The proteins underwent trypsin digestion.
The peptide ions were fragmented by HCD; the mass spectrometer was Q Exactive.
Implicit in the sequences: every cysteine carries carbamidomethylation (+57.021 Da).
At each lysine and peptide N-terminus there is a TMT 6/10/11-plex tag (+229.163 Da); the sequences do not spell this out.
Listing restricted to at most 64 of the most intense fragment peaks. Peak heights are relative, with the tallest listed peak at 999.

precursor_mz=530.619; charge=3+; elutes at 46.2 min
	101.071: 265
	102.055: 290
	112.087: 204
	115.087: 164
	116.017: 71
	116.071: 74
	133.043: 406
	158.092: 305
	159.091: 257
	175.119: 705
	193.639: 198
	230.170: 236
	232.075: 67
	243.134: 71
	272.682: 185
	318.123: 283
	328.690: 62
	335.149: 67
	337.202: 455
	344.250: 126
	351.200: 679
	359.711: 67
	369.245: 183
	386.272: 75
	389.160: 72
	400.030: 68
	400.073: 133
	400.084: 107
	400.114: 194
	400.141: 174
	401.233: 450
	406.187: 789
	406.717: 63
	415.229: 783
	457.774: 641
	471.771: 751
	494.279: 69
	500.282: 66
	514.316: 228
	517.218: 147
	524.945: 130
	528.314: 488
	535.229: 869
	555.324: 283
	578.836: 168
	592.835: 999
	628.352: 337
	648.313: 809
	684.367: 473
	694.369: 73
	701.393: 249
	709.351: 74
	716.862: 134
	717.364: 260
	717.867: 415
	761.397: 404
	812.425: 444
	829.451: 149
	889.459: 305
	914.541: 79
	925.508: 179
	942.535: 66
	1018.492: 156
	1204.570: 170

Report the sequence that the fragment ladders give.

At charge 3+, a precursor m/z of 530.619 gives a neutral mass of 1588.835 Da.

Reading the y ions from the C-terminus, with water plus a proton (19.018) as the start:
y1 175.119: +156.101 = R
y2 335.149: +160.030 = C(+57.02)
y3 406.187: +71.038 = A
y4 535.229: +129.042 = E
y5 648.313: +113.084 = L/I
y6 761.397: +113.084 = L/I
y7 889.459: +128.062 = Q
y8 1018.492: +129.033 = E
y9 1204.570: +186.078 = W
From the last y ion to the whole peptide (MH+): 385.27 = R with the terminal +229.16

b ladder as read from the N-terminus, with a proton (1.007) as the base:
b1 386.272: +385.265 = R with the terminal +229.16
b3 701.393: +315.121 = a gap consistent with E + W
b4 829.451: +128.058 = Q
b5 942.535: +113.084 = L/I

Matched to RWEQLLEACR, 1588.835 Da calc. Caveat: nothing in these steps tells L from I.

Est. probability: 99%
Annotation:
imm. Q	101.071
imm. E	102.055
imm. R-NH3	112.087
imm. C(cam)	133.043
y1-NH3	158.092
imm. W	159.091
y1	175.119
b1 2+	193.639
cleaved tag	230.170
int AC	232.075
int LE	243.134
y2-NH3	318.123
y2	335.149
b3 2+	351.200
b1	386.272
y3-NH3	389.160
y3	406.187
b4-NH3 2+	406.717
b4 2+	415.229
b5 2+	471.771
y4-H2O	517.218
parent-NH3 3+	524.945
b6 2+	528.314
y4	535.229
b2-NH3	555.324
b7 2+	592.835
b8 2+	628.352
y5	648.313
b3-NH3	684.367
b3	701.393
y6	761.397
b4-NH3	812.425
b4	829.451
y7	889.459
a5	914.541
b5-NH3	925.508
b5	942.535
y8	1018.492
y9	1204.570